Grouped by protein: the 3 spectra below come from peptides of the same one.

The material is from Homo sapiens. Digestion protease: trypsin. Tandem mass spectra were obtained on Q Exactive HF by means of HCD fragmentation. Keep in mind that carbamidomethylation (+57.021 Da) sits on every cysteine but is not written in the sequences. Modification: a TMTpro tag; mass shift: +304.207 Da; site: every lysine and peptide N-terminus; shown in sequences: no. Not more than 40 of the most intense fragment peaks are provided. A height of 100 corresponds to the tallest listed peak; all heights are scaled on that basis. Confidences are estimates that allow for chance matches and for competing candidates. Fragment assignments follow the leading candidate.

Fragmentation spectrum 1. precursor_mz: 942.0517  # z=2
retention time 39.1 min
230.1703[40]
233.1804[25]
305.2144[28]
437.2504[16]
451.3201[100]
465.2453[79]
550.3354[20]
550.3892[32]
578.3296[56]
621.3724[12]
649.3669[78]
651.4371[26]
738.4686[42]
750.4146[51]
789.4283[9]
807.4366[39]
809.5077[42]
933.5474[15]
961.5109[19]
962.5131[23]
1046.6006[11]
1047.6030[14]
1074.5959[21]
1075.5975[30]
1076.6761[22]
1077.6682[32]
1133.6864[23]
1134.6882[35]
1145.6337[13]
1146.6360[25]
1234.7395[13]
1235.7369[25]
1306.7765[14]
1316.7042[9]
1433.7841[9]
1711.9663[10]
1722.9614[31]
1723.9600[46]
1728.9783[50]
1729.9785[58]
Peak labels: intact tag = 305.2144 | a1 = 437.2504 | y1 = 451.3201 | b1 = 465.2453 | a2 = 550.3354 | y2 = 550.3892 | b2 = 578.3296 | a3 = 621.3724 | b3 = 649.3669 | y3 = 651.4371 | y4 = 738.4686 | b4 = 750.4146 | b5-18 = 789.4283 | b5 = 807.4366 | y5 = 809.5077 | b7 = 961.5109 | b7 13C = 962.5131 | a8 = 1046.6006 | a8 13C = 1047.6030 | b8 = 1074.5959 | y9 = 1133.6864 | b9 = 1145.6337 | y10 = 1234.7395
Candidate: CLATGPGIASTVK
Conf.: confident
Other candidates: none

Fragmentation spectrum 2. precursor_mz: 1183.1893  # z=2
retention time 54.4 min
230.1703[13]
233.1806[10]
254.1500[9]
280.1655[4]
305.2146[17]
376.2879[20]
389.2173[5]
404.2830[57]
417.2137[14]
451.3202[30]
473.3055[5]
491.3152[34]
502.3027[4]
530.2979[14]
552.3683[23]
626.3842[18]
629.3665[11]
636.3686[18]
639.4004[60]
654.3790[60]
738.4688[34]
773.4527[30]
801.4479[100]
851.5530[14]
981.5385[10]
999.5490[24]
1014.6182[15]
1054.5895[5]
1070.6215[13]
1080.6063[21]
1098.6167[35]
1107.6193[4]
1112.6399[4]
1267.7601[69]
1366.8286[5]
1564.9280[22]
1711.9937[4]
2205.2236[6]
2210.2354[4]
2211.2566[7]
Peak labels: int VPG = 254.1500 | intact tag = 305.2146 | a1 = 376.2879 | b1 = 404.2830 | int PGVY = 417.2137 | y1 = 451.3202 | b2-18 = 473.3055 | b2 = 491.3152 | int PGVYI = 530.2979 | y2 = 552.3683 | a3 = 626.3842 | int PGVYIV = 629.3665 | b3-18 = 636.3686 | y3 = 639.4004 | b3 = 654.3790 | y4 = 738.4688 | a4 = 773.4527 | b4 = 801.4479 | y5 = 851.5530 | b6 = 999.5490 | y6 = 1014.6182 | a7 = 1070.6215 | b7-18 = 1080.6063 | b7 = 1098.6167 | y9 = 1267.7601 | y10 = 1366.8286 | y12 = 1564.9280 | y13 = 1711.9937
Candidate: VSYFPTVPGVYIVSTK
Conf.: confident
Other candidates: none

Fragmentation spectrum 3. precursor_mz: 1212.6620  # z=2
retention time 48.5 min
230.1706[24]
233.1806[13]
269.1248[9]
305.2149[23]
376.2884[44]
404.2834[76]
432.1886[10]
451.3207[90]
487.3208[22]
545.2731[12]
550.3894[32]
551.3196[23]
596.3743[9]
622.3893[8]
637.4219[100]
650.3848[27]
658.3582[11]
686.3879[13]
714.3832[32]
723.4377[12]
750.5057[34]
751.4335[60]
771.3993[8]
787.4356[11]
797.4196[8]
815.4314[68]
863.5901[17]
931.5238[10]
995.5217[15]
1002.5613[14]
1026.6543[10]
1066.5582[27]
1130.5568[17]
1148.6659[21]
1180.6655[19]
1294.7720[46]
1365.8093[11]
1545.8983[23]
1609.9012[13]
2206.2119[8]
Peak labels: int PGN = 269.1248 | intact tag = 305.2149 | a1 = 376.2884 | b1 = 404.2834 | int PGNY = 432.1886 | y1 = 451.3207 | b2-64 = 487.3208 | int PGNYL = 545.2731 | y2 = 550.3894 | b2 = 551.3196 | y3 = 637.4219 | b3-64 = 650.3848 | int PGNYLI = 658.3582 | a3 = 686.3879 | b3 = 714.3832 | y4 = 750.5057 | b4-64 = 751.4335 | a4 = 787.4356 | b4-18 = 797.4196 | b4 = 815.4314 | y5 = 863.5901 | b6-64 = 995.5217 | y6 = 1026.6543 | b7-64 = 1066.5582 | b7 = 1130.5568 | parent-64^2 = 1180.6655 | y9 = 1294.7720 | y10 = 1365.8093 | y12-64 = 1545.8983 | y12 = 1609.9012
Candidate: VM[Oxidation]YTPM[Oxidation]APGNYLISVK
Conf.: confident
Other candidates: none

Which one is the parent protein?
Filamin-B (FLNB, O75369).